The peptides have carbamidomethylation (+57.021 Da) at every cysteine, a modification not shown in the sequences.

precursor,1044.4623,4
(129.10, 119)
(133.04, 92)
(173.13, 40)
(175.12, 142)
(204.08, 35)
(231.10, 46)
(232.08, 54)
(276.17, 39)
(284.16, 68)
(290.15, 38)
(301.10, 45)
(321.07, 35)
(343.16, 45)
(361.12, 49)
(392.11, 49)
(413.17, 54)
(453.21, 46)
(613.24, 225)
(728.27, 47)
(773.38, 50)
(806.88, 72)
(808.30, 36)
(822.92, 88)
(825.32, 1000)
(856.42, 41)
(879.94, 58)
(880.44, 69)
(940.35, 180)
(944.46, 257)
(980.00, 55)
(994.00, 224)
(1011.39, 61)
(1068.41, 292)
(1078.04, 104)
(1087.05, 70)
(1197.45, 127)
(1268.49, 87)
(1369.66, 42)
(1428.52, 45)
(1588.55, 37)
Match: KFPSGTFEQICHLVNEVVSLTEACCAEGADPDCYDR [high]
PTMs: only the fixed ones
Calculated mass: 4173.8177 Da
Stretches of unproven order: K1-F2, P3-L13, V18-S19, L20-A23
Ion assignments: 133.04 (Imm-C(cam)) | 175.12 (y1) | 204.08 (internal AC-CO) | 231.10 (internal TE) | 232.08 (internal AC) | 276.17 (b2) | 290.15 (y2) | 321.07 (internal CC) | 343.16 (internal VNE) | 361.12 (internal EAC) | 392.11 (internal ACC) | 413.17 (y6 2+) | 453.21 (y3) | 613.24 (y4) | 728.27 (y5) | 773.38 (b13 2+) | 808.30 (y6-NH3) | 822.92 (b14 2+) | 825.32 (y6) | 879.94 (b15 2+) | 880.44 (b15 2+ isotope) | 940.35 (y7) | 944.46 (b16 2+) | 994.00 (b17 2+) | 1011.39 (y8) | 1068.41 (y9) | 1078.04 (b19-H2O 2+) | 1087.05 (b19 2+) | 1197.45 (y10) | 1268.49 (y11) | 1428.52 (y12) | 1588.55 (y13)

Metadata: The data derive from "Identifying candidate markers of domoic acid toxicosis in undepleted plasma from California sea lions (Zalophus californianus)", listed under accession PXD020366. The specimen is from Zalophus californianus. Sample details: material: plasma, undepleted. Digested with trypsin. Instrument of acquisition: Orbitrap Fusion Lumos.